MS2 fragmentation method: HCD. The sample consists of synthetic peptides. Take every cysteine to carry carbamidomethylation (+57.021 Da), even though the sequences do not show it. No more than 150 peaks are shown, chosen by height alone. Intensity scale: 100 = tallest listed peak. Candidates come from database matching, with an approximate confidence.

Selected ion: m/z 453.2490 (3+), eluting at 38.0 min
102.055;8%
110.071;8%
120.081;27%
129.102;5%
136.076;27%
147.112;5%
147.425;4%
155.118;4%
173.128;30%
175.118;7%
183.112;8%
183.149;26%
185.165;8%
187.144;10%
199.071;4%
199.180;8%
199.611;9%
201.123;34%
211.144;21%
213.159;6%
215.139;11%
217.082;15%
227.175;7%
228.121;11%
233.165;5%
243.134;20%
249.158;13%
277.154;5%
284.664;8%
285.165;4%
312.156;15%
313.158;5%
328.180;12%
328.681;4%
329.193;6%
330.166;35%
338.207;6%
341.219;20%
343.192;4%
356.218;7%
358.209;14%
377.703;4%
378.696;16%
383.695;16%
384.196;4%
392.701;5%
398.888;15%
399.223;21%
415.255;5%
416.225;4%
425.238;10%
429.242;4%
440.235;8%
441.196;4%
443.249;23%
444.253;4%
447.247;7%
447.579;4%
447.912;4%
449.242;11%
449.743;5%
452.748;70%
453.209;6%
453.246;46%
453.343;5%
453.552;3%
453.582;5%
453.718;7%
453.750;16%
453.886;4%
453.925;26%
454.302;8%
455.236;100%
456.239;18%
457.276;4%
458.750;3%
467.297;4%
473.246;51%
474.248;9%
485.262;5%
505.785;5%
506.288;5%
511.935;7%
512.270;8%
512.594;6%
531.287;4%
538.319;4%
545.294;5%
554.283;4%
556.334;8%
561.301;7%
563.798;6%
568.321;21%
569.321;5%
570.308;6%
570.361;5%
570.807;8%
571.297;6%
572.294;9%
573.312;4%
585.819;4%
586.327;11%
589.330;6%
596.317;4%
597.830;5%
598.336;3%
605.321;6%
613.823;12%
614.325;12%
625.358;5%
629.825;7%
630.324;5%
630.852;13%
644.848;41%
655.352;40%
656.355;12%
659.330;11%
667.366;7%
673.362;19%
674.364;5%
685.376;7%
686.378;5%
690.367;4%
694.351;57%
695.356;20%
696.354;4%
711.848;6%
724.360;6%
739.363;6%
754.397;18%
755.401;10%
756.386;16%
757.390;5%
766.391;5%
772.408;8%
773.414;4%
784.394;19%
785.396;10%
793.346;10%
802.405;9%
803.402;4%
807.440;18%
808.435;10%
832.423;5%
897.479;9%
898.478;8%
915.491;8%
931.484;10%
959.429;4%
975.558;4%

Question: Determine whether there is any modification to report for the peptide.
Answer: No, none to report.

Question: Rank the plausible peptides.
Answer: LSEILESLGSPGR (secure)

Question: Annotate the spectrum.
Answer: 175.118 -> y1, 329.193 -> y3, 416.225 -> y4, 473.246 -> y5, 586.327 -> y6, 673.362 -> y7, 802.405 -> y8, 915.491 -> y9, 201.123 -> b2, 330.166 -> b3, 443.249 -> b4, 556.334 -> b5, 685.376 -> b6, 772.408 -> b7, 199.611 -> y4-H2O(2+), 455.236 -> y5-H2O, 228.121 -> y5-H2O(2+), 568.321 -> y6-H2O, 284.664 -> y6-H2O(2+), 655.352 -> y7-H2O, 328.180 -> y7-H2O(2+), 784.394 -> y8-H2O, 392.701 -> y8-H2O(2+), 897.479 -> y9-H2O, 449.242 -> y9-H2O(2+), 505.785 -> y10-H2O(2+), 570.308 -> y11-H2O(2+), 613.823 -> y12-H2O(2+), 183.112 -> b2-H2O, 312.156 -> b3-H2O, 425.238 -> b4-H2O, 538.319 -> b5-H2O, 667.366 -> b6-H2O, 754.397 -> b7-H2O, 173.128 -> a2, 415.255 -> a4, 447.247 -> p-H2O(3+), 453.246 -> p(3+), 199.071 -> int(SE-H2O), 199.180 -> int(IL-CO), 215.139 -> int(EI-CO), 217.082 -> int(SE), 227.175 -> int(IL), 243.134 -> int(EI), 338.207 -> int(EIL-H2O), 356.218 -> int(EIL), 485.262 -> int(EILE), 102.055 -> Imm-E, 285.165 -> y6-H2O(2+)+i, 313.158 -> b3-H2O+i, 328.681 -> y7-H2O(2+)+i, 444.253 -> b4+i, 447.579 -> p-H2O(3+)+i, 447.912 -> p-H2O(3+)+2i, 449.743 -> y9-H2O(2+)+i, 453.582 -> p(3+)+i, 456.239 -> y5-H2O+i, 474.248 -> y5+i, 506.288 -> y10-H2O(2+)+i, 569.321 -> y6-H2O+i, 570.807 -> y11-H2O(2+)+i, 614.325 -> y12-H2O(2+)+i, 656.355 -> y7-H2O+i, 674.364 -> y7+i, 686.378 -> b6+i, 755.401 -> b7-H2O+i, 773.414 -> b7+i, 785.396 -> y8-H2O+i, 803.402 -> y8+i, 898.478 -> y9-H2O+i